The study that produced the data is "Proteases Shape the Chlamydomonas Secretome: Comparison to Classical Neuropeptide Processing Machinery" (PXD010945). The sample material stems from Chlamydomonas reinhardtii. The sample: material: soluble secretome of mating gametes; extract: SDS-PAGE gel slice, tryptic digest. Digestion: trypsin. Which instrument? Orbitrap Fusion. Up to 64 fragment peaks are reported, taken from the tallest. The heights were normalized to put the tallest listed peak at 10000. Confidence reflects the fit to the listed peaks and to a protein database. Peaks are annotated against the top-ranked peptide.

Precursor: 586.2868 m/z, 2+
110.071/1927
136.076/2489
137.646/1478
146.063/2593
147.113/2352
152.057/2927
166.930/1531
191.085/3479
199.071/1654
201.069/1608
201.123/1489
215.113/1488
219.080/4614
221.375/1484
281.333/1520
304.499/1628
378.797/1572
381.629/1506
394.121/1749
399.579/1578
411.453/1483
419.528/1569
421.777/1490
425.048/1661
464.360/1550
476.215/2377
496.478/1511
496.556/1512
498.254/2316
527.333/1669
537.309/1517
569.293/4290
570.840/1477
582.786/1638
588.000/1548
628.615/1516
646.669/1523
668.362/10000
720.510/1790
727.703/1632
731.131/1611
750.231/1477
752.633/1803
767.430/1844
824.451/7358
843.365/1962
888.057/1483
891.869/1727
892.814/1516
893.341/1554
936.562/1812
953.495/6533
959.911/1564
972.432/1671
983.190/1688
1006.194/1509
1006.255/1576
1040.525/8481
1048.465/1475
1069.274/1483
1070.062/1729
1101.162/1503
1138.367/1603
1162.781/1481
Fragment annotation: 136.08 Imm-Y; 147.11 y1; 191.09 a2; 201.07 b2-18; 219.08 b2; 498.25 y4; 569.29 y5; 668.36 y6; 767.43 y7; 824.45 y8; 953.50 y9; 1040.53 y10
Likeliest peptide: MSEGVVATSYK (secure, 99%)
Error: -0.0 ppm
Intensity explained: 39%
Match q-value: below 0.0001
From protein: H/ACA ribonucleoprotein complex subunit (CHLRE_13g567850v5, A0A2K3CZF8)
Measured neutral mass: 1170.559 Da
Residues the ladder does not order: T8-Y10